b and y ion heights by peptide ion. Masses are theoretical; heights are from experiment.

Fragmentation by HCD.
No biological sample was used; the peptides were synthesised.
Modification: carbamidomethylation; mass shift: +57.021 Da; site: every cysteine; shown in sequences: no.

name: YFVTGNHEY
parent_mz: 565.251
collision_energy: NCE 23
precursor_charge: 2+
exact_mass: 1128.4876
mz_array: [182.081, 311.139, 410.207, 448.183, 474.714, 483.719, 511.255, 562.226, 619.247, 720.295, 819.378, 948.421, 966.432]
intensity_array: [3, 75, 16, 2, 4, 3, 6, 2, 19, 65, 100, 2, 13]
ion: ["y1", "b2", "b3", "y3", "b8²⁺", "y8²⁺", "b4", "y4", "y5", "y6", "b7", "b8", "y8"]

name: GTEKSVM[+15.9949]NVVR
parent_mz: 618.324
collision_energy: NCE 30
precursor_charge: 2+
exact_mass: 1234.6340
mz_array: [159.076, 175.119, 274.187, 288.119, 416.214, 474.768, 487.299, 503.246, 539.290, 589.814, 602.314, 634.334, 733.403, 820.435, 948.530, 962.461]
intensity_array: [13, 31, 5, 4, 4, 49, 11, 11, 22, 14, 3, 26, 29, 100, 19, 4]
ion: ["b2", "y1", "y2", "b3", "b4", "y8²⁺", "y4", "b5", "y9²⁺", "y10²⁺", "b6", "y5", "y6", "y7", "y8", "b9"]

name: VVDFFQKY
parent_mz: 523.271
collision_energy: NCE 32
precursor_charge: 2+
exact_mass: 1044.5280
mz_array: [182.081, 199.144, 293.155, 310.176, 314.171, 438.235, 585.303, 732.372, 847.398, 946.467]
intensity_array: [27, 44, 7, 80, 28, 17, 23, 25, 100, 27]
ion: ["y1", "b2", "y4²⁺", "y2", "b3", "y3", "y4", "y5", "y6", "y7"]

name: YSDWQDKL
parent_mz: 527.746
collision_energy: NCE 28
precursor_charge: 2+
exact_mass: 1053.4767
mz_array: [132.102, 251.103, 260.197, 366.130, 375.224, 462.198, 503.282, 552.209, 680.267, 689.362, 795.294, 804.389, 891.421, 923.389]
intensity_array: [12, 31, 15, 14, 19, 2, 16, 5, 3, 37, 4, 78, 100, 4]
ion: ["y1", "b2", "y2", "b3", "y3", "b7²⁺", "y4", "b4", "b5", "y5", "b6", "y6", "y7", "b7"]

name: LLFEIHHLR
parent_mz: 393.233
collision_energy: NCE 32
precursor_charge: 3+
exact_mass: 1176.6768
mz_array: [175.119, 213.135, 227.175, 281.664, 288.203, 338.206, 402.727, 425.262, 476.262, 532.804, 562.321, 675.405, 804.448, 951.516]
intensity_array: [53, 5, 15, 57, 29, 32, 15, 95, 68, 15, 100, 48, 39, 8]
ion: ["y1", "y3²⁺", "b2", "y4²⁺", "y2", "y5²⁺", "y6²⁺", "y3", "y7²⁺", "y8²⁺", "y4", "y5", "y6", "y7"]

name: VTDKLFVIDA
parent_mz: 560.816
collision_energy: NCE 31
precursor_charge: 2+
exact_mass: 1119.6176
mz_array: [201.123, 205.082, 318.166, 352.703, 444.245, 557.329, 704.398, 803.466, 916.550, 920.509, 1021.556]
intensity_array: [21, 84, 11, 3, 11, 24, 69, 100, 21, 8, 7]
ion: ["b2", "y2", "y3", "b6²⁺", "b4", "b5", "b6", "b7", "b8", "y8", "y9"]

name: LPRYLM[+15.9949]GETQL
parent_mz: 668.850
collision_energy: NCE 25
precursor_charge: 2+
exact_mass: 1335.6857
mz_array: [132.102, 211.144, 260.160, 361.208, 367.245, 488.750, 539.273, 547.272, 603.303, 612.308, 643.393, 694.308, 790.428, 847.449, 976.492, 1077.540, 1126.556, 1205.598]
intensity_array: [8, 2, 33, 29, 10, 28, 29, 15, 100, 24, 24, 9, 44, 11, 88, 67, 5, 17]
ion: ["y1", "b2", "y2", "y3", "b3", "b8²⁺", "b9²⁺", "y5", "b10²⁺", "y10²⁺", "b5", "y6", "b6", "b7", "b8", "b9", "y9", "b10"]

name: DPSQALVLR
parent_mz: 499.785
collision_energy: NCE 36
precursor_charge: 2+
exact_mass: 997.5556
mz_array: [175.119, 213.087, 288.203, 300.119, 387.271, 428.178, 442.272, 499.215, 500.355, 571.393, 612.299, 699.451, 786.483, 883.536]
intensity_array: [32, 24, 21, 14, 30, 5, 6, 5, 51, 100, 2, 56, 94, 2]
ion: ["y1", "b2", "y2", "b3", "y3", "b4", "y8²⁺", "b5", "y4", "y5", "b6", "y6", "y7", "y8"]